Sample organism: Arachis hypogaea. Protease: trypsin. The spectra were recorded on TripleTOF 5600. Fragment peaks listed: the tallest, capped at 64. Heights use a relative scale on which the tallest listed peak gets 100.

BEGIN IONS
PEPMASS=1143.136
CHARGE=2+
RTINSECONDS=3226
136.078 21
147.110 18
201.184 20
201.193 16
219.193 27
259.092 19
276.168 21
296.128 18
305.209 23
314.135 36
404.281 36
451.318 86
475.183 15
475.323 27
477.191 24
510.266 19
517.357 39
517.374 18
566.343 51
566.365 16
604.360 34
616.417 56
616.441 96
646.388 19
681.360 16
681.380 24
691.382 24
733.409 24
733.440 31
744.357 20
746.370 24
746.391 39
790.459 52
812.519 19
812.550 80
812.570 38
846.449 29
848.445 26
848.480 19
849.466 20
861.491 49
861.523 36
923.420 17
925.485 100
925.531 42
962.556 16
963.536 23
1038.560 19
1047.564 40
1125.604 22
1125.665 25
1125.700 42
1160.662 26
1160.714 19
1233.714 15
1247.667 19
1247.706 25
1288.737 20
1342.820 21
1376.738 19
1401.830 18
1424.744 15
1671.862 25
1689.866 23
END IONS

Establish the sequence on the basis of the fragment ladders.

For the precursor at m/z 1143.136 in charge state 2+, the neutral mass is 2284.257 Da.

y ions read from the C-terminal end; the starting point is water plus a proton (19.018):
y1 451.318: +432.300 = K(+304.21)
y2 566.343: +115.025 = D
y3 681.380: +115.037 = a mass that would fit D
y5 925.485: +244.105 = perhaps F + P, or L/I + M, or M(+15.99) + P (order unknown)
y6 1038.560: +113.075 = L/I
y7 1125.604: +87.044 = S
From: last y ion; to: whole peptide (MH+); difference: 1159.66 = a gap that this step does not resolve

b series, N-terminal end first, starting from the mass of a proton (1.007):
b2 475.323: +474.316 = perhaps A + V, or G + L/I, after taking off the terminal +304.21 (order unknown)
b3 604.360: +129.037 = E
b4 691.382: +87.022 = S
b5 790.459: +99.077 = V
b6 861.491: +71.032 = A
b7 1047.564: +186.073 = W
b8 1160.662: +113.098 = L/I
b9 1247.706: +87.044 = S

Combined: [gap 474.316]ESVAWLSL[gap 244.105][gap 115.037]DK(itraq8). These steps give only the mass of each gap. Each L may be isoleucine.

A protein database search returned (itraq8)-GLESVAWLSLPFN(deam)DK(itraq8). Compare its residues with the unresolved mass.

(itraq8)-GL weighs 474.311, for the gap of 474.316.
PF weighs 244.121, for the gap of 244.105.
N(deam) weighs 115.027, for the gap of 115.037.
Its calculated mass is 2284.256 Da, and the precursor gives 2284.257.

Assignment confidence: near certain, 99%
Marked peaks: 925.485 y(5)+, 451.318 y(1)+, 790.459 b(5)+, 566.343 y(2)+, 861.491 b(6)+, 1047.564 b(7)+, 604.360 b(3)+, 475.323 b(2)+, 1160.662 b(8)+, 1247.706 b(9)+, 681.380 y(3)+, 691.382 b(4)+, 305.209 whole tag, 1125.604 y(7)+, 1038.560 y(6)+, 475.183 int. PFN(deam)D